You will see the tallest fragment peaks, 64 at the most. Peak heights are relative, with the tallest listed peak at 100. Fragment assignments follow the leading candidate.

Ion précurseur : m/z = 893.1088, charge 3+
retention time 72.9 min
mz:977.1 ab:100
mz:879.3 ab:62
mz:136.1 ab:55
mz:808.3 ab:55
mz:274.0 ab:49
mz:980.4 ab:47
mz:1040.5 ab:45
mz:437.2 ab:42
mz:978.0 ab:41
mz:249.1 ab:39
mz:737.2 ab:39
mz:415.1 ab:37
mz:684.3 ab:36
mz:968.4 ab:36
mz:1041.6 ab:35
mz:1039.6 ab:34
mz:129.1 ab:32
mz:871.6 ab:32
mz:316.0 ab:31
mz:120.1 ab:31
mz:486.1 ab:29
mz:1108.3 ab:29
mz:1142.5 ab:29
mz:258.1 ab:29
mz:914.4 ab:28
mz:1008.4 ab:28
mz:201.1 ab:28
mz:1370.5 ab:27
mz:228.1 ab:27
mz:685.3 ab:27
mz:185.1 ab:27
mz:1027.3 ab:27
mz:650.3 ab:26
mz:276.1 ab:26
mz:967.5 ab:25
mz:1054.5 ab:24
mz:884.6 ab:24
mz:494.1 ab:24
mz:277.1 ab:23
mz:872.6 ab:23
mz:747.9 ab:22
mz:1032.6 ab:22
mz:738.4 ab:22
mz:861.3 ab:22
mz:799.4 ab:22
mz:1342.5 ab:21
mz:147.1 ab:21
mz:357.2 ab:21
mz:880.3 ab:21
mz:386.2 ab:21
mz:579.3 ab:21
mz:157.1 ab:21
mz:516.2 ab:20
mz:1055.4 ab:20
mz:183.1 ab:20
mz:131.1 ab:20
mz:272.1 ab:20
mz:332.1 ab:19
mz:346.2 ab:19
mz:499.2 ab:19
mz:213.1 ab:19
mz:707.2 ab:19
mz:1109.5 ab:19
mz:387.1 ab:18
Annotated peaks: 272.1 (y2 +PR), 386.2 (y3 +N), 499.2 (y4 +I), 684.3 (y6 +GK), 799.4 (y7 +D), 914.4 (y8 +D), 1027.3 (y9 +I), 1142.5 (y10 +D), 1342.5 (y12 +AE), 486.1 (y13 3+ +I), 871.6 (y16 2+ +TEG), 977.1 (y18 2+ +PL), 157.1 (y1-H2O), 747.9 (y14-H2O 2+), 1032.6 (y19-H2O 2+), 707.2 (b6-H2O), 249.1 (a2), 1008.4 (a9), 136.1 (imm(Y))
Interpretation: LYM[Oxidation]TAEPLTEGIAEDIDDGKINPR
Chance of being right: 0.99
Molecular formula: C115H185N29O42S | Monoisotopic mass: 2676.2953 Da | Error: +3.5 ppm | Share of listed intensity explained: 31% | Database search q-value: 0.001 | Protein: Tr-type G domain-containing protein (A0A913XE96) | Residues the ladder does not order: L1-E6, P7-L8, T9-G11, A13-E14, G19-K20, P23-R24

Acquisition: The sample is from Exaiptasia diaphana. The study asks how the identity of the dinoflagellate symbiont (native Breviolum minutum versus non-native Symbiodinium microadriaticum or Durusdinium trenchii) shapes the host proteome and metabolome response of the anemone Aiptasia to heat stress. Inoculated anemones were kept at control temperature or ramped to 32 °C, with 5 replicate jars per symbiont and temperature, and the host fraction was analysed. Conditions of this sample: material: host tissue fraction (symbionts removed). Cleaved with trypsin. Spectra from Orbitrap Fusion Lumos, fragmentation method HCD. Expect fragment mass errors of up to 0.5 m/z.